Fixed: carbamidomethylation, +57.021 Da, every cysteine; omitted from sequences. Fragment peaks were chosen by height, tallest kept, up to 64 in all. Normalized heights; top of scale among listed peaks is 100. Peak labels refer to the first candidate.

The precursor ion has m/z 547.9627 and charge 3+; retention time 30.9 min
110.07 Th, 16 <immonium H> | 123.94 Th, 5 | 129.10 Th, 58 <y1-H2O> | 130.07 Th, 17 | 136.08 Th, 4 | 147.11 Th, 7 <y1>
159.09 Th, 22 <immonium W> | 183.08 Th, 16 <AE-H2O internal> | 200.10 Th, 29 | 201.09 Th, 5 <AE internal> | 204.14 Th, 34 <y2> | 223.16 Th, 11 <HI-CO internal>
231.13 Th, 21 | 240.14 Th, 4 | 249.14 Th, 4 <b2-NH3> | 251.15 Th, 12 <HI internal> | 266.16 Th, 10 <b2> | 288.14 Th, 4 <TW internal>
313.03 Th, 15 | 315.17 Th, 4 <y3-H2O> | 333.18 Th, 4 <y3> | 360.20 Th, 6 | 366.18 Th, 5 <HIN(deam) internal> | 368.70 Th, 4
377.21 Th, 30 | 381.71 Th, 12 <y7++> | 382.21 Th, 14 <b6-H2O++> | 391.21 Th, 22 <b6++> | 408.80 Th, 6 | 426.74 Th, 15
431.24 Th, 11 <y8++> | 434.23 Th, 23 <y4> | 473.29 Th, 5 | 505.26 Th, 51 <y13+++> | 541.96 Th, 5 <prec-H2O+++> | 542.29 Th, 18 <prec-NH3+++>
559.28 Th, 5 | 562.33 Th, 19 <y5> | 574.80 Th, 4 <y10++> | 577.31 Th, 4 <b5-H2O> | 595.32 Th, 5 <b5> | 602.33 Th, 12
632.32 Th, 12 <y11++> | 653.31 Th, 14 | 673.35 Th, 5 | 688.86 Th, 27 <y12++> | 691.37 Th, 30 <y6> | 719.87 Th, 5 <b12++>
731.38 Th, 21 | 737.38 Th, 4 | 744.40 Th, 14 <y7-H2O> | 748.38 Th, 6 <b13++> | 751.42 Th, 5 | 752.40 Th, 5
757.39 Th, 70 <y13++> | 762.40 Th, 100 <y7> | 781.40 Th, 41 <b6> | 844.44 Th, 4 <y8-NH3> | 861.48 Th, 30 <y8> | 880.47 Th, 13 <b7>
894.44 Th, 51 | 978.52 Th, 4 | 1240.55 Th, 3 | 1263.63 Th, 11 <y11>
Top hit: KHIN(deam)TWVAEKTEGK
P(correct): 0.99
Competing matches: none in contention
Calculated monoisotopic mass: 1640.8522 Da
Mass error: +8.5 ppm
Bond coverage: 13 of 13
Measured neutral mass: 1640.866 Da

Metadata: Species of origin: Homo sapiens. Digestion protease: trypsin. Which fragmentation method? HCD.